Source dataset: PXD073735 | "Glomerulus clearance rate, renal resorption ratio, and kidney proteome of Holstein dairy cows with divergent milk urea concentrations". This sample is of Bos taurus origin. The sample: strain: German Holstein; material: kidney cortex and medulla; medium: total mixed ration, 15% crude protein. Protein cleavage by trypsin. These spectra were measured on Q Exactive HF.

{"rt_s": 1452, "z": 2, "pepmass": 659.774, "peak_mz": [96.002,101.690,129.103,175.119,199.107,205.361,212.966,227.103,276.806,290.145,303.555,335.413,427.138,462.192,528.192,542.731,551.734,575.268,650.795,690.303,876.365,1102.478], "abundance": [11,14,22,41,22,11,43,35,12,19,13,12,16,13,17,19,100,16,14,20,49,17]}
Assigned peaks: 175.119: y1 +R; 290.145: y2 +D; 462.192: y4 +GD; 690.303: y6 +DL; 876.365: y8 +GE; 551.734: y10++ +PE; 542.731: y10-H2O++; 199.107: int. PE-CO; 227.103: int. PE; 528.192: int. PEGED
Putative IDs:
#1 ESPEGEDLGDDR [secure]
PTMs: none | Molecular formula: C51H79N15O26 | Theoretical neutral mass: 1317.5321 Da | Matched intensity: 63% | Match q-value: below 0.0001 | Order taken from the database: E1-S2, P3-E4, G5-E6, D7-L8, G9-D10